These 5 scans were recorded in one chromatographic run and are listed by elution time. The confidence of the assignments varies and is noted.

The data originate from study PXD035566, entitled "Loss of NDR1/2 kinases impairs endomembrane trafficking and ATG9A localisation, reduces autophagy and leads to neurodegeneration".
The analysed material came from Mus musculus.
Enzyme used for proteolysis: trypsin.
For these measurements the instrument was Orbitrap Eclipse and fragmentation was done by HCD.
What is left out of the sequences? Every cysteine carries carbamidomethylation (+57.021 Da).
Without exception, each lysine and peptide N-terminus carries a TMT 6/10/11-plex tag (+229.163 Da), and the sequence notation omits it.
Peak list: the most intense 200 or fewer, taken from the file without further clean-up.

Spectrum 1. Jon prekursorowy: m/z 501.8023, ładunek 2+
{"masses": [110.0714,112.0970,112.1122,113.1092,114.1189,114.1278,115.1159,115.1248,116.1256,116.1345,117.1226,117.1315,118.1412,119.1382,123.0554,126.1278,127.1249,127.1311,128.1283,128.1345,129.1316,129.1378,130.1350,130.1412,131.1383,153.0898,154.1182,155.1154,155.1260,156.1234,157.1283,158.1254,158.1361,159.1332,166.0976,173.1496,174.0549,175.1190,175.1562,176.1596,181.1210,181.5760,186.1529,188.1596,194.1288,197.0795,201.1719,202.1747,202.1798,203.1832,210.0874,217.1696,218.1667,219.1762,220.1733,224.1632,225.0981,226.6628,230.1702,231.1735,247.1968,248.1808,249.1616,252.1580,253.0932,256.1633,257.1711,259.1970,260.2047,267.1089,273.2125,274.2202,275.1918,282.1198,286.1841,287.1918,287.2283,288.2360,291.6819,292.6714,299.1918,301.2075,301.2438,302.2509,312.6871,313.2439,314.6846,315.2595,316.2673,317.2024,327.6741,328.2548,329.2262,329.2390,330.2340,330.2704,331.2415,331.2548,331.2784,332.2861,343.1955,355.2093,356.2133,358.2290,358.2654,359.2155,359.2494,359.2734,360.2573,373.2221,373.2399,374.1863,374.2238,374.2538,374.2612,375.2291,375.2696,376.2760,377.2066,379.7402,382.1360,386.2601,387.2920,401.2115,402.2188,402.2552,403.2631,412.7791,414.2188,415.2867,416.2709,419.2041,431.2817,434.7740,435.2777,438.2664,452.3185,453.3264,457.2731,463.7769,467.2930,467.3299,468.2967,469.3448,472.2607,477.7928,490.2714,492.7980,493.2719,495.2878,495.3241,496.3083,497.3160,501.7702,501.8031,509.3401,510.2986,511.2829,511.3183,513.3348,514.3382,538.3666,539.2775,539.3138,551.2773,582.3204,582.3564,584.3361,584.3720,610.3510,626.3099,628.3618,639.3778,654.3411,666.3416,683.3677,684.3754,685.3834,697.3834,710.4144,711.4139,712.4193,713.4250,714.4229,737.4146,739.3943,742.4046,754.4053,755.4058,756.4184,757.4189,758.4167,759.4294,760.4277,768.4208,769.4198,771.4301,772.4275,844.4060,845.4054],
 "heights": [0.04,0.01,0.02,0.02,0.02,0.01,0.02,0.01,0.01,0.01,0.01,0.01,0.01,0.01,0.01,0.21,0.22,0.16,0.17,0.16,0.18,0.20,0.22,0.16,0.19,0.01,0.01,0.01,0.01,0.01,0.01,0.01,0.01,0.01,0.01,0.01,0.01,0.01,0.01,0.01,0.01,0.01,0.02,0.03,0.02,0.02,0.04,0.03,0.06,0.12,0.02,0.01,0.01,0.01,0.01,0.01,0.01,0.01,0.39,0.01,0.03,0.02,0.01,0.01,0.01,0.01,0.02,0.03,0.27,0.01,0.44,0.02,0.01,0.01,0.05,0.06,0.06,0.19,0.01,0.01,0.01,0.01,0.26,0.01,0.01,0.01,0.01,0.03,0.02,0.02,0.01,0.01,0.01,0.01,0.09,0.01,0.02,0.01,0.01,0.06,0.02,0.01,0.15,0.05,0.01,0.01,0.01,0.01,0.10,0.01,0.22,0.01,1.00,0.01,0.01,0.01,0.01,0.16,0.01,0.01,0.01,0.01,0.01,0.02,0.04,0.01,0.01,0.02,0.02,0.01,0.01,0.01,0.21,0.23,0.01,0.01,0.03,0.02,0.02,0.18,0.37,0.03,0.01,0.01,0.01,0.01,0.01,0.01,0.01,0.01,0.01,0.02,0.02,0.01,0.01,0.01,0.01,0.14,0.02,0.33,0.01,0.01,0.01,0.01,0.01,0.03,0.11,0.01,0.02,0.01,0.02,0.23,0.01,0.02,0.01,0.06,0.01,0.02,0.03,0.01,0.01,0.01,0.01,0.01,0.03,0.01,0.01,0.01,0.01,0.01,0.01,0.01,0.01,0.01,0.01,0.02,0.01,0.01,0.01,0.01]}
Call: unassigned

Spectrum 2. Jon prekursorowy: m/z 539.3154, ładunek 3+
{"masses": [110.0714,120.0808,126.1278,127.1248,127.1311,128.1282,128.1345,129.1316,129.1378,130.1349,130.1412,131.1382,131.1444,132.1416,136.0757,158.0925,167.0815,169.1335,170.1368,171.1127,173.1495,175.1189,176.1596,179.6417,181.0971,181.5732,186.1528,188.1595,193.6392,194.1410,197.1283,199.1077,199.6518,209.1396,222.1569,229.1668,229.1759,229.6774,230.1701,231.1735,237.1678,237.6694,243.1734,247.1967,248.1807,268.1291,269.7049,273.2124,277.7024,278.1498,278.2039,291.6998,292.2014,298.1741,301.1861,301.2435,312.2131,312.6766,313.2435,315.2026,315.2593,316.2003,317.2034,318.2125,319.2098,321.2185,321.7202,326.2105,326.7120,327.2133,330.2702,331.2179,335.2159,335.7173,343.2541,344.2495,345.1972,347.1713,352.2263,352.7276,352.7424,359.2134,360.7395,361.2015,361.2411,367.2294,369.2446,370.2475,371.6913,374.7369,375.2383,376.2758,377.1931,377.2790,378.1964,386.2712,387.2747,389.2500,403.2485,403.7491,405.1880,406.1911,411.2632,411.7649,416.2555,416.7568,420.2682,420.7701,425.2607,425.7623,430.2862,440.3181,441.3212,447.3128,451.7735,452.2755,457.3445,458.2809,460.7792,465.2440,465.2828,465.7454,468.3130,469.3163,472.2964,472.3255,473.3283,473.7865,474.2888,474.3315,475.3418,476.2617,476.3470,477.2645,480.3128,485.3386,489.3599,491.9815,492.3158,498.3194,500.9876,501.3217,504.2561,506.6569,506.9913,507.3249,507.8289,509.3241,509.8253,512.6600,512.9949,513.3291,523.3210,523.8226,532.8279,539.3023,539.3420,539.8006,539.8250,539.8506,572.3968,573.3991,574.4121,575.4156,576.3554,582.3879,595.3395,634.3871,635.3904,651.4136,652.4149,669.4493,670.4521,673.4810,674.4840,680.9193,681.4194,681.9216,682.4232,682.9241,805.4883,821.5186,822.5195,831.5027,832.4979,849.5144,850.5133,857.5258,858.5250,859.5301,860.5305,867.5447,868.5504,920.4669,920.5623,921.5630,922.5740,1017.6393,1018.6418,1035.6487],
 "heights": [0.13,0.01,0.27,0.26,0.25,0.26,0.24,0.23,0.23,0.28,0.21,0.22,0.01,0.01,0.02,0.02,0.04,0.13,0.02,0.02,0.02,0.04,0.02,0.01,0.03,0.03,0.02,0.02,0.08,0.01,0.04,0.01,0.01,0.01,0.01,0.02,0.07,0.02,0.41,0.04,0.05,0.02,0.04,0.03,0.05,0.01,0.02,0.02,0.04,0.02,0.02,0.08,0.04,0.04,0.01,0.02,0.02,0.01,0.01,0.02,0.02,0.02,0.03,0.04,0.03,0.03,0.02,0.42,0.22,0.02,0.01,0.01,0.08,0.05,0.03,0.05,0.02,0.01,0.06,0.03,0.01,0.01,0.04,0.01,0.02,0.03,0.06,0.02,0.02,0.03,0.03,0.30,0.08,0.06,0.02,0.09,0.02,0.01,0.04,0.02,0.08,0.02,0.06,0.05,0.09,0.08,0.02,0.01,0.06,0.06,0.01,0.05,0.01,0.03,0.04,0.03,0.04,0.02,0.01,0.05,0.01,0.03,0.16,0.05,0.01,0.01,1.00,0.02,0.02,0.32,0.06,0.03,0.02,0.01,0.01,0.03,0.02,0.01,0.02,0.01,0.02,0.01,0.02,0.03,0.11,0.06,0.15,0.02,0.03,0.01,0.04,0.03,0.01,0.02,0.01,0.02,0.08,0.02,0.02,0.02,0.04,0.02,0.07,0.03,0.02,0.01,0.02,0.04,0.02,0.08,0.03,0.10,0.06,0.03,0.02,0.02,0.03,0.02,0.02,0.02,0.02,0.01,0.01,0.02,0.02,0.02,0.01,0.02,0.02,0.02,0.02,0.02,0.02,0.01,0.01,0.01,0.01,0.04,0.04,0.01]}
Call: not identified

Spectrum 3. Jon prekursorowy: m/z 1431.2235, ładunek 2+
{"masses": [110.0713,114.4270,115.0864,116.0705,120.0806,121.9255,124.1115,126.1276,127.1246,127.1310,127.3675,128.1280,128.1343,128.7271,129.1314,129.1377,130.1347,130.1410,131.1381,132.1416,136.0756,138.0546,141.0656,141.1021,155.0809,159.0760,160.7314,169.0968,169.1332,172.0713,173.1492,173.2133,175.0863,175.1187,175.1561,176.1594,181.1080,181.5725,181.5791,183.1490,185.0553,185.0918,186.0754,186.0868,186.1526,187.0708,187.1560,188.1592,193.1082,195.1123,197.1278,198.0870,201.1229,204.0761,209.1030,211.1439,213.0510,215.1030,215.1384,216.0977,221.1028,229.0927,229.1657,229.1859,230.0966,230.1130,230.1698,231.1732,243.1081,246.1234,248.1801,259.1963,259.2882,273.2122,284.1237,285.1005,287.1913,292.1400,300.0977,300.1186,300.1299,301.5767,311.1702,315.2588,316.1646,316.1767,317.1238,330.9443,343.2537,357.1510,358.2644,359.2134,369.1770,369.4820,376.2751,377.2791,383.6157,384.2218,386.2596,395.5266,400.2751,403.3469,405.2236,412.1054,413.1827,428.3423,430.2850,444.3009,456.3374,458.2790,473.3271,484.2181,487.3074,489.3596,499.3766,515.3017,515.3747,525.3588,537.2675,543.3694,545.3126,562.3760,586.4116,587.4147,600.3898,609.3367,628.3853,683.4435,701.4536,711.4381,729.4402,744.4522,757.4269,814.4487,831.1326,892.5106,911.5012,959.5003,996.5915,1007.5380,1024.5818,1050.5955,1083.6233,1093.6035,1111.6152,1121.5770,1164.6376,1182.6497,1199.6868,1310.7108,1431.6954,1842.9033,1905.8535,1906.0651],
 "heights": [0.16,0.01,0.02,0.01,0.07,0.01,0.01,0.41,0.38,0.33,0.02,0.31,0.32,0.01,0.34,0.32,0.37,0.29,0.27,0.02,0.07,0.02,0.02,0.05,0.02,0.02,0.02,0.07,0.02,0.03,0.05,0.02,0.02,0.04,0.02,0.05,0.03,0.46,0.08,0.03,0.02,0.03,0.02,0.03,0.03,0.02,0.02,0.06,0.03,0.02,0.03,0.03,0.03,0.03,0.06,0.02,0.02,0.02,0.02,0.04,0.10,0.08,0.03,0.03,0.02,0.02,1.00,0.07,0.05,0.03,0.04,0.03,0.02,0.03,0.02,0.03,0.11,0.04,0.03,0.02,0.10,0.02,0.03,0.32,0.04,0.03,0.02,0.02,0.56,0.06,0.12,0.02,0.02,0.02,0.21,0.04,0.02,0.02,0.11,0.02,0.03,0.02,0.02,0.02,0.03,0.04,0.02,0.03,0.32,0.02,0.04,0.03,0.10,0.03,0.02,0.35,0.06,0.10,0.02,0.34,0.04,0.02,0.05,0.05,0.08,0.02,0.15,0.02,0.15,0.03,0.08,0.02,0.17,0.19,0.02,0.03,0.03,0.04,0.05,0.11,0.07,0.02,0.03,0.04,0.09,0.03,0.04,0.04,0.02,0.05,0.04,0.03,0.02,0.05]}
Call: no confident match

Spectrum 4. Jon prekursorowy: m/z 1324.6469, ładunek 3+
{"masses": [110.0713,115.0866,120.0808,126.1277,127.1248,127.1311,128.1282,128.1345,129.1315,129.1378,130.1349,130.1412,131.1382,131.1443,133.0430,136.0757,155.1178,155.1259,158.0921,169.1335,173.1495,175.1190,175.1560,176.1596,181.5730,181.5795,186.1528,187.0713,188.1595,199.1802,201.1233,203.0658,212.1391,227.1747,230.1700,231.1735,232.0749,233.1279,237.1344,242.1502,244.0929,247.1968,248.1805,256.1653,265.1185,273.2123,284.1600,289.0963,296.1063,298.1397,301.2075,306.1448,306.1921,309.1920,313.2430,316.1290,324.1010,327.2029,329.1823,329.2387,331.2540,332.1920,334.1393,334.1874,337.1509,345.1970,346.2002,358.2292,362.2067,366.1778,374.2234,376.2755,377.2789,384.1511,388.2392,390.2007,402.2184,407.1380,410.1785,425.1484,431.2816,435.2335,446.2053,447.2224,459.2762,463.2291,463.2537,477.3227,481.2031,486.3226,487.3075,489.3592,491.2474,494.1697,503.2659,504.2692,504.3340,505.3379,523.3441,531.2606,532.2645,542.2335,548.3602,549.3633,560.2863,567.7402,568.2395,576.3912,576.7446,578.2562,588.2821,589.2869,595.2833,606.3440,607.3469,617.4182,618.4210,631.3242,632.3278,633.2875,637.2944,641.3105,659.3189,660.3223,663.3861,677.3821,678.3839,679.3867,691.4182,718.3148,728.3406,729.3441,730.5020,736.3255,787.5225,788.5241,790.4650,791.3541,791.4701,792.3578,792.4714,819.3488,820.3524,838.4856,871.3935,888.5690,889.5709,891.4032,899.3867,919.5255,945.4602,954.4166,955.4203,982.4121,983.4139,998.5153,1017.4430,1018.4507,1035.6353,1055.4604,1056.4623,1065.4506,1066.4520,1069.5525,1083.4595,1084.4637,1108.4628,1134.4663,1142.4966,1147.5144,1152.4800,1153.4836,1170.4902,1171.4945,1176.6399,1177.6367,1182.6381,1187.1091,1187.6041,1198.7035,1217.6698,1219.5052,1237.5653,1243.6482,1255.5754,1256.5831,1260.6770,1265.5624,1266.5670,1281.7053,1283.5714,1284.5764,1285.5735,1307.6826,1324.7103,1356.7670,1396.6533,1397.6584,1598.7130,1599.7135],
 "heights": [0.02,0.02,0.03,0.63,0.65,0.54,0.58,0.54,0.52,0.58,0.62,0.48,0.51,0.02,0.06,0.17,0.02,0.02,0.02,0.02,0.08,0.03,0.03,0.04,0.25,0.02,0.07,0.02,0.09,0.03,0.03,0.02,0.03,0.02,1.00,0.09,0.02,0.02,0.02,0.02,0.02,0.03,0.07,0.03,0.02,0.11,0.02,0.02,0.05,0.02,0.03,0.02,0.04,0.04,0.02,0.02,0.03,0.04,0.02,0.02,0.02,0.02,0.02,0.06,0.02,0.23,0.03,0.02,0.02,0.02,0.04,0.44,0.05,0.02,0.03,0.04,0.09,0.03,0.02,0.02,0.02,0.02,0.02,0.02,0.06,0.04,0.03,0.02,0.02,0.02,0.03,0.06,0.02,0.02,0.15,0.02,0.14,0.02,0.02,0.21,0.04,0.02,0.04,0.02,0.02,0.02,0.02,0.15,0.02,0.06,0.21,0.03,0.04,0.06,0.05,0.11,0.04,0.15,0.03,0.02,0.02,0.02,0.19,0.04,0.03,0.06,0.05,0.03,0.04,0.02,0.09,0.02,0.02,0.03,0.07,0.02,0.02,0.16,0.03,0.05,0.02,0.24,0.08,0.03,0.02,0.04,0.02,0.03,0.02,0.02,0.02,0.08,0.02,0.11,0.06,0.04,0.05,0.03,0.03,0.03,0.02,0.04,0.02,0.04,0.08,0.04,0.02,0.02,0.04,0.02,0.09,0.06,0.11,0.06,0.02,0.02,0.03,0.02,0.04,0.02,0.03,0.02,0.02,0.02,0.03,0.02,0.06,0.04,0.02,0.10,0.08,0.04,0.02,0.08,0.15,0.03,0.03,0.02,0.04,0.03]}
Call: unassigned
Some peaks fit a peptide that may have been co-isolated: DGEGACYTSLISDVCYPPREDSAYFTGILQK (3+, m/z 1324.31): 376.2755 is y1; 402.2184 is b2; 504.3340 is y2; 531.2606 is b3; 588.2821 is b4; 617.4182 is y3; 659.3189 is b5; 730.5020 is y4; 787.5225 is y5; 819.3488 is b6; 888.5690 is y6; 982.4121 is b7; 1035.6353 is y7; 1083.4595 is b8; 1170.4902 is b9; 1198.7035 is y8; 1283.5714 is b10; 1356.7670 is y10; 1396.6533 is b11; 1598.7130 is b13

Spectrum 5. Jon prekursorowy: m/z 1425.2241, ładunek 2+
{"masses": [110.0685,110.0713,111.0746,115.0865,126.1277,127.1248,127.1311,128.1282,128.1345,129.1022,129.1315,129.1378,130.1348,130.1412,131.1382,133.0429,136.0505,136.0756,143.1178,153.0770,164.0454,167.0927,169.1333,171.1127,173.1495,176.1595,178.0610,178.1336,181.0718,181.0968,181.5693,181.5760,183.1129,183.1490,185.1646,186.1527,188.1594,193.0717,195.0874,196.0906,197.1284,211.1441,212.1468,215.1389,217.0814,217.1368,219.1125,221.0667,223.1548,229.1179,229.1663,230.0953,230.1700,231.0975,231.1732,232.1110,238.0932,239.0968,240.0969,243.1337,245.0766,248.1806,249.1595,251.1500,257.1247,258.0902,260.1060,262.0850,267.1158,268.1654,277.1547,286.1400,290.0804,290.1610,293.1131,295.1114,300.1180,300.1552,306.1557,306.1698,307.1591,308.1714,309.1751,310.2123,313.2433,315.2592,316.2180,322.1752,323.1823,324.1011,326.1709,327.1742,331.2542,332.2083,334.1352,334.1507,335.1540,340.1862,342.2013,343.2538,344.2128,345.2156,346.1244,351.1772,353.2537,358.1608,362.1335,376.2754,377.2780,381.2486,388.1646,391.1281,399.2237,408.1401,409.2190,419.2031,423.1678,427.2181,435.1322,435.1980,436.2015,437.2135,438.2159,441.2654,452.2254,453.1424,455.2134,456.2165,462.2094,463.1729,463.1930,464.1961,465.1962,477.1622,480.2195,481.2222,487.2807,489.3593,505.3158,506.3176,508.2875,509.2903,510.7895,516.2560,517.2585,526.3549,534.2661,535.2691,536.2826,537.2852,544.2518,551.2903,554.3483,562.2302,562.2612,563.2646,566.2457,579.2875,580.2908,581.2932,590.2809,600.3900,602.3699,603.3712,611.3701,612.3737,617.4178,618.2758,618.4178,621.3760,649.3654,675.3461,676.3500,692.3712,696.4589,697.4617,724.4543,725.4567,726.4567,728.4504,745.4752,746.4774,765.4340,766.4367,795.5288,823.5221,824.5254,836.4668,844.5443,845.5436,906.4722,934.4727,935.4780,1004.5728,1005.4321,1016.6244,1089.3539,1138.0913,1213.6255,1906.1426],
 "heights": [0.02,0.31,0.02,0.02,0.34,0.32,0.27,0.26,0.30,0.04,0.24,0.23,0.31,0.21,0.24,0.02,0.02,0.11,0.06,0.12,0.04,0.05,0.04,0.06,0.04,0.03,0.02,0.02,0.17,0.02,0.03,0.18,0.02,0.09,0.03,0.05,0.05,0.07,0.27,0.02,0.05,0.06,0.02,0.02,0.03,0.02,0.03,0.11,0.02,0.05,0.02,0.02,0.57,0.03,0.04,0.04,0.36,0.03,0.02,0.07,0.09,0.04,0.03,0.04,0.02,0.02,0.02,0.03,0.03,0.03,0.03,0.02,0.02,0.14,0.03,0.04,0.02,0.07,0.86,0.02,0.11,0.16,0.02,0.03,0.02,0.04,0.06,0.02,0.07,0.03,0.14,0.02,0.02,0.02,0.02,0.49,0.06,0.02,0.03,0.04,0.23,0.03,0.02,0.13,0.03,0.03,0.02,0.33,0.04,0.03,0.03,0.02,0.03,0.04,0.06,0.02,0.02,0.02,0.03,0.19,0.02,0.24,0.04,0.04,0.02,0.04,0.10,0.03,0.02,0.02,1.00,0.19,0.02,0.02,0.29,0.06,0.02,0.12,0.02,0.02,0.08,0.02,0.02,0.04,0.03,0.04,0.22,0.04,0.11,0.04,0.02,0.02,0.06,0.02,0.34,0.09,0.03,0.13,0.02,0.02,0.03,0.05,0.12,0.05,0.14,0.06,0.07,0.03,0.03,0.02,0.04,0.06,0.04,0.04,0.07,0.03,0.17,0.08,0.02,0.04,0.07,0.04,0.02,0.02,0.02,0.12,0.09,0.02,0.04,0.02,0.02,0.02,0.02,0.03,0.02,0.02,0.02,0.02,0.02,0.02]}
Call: unassigned
Some peaks fit a peptide that may have been co-isolated: NPLGLVPVLENSQGHLVTESVITCEYLDEAYPEK (3+, m/z 1424.74): 376.2754 is y1; 441.2654 is b2; 505.3158 is y2; 554.3483 is b3; 602.3699 is y3; 611.3701 is b4; 724.4543 is b5; 765.4340 is y4; 823.5221 is b6; 836.4668 is y5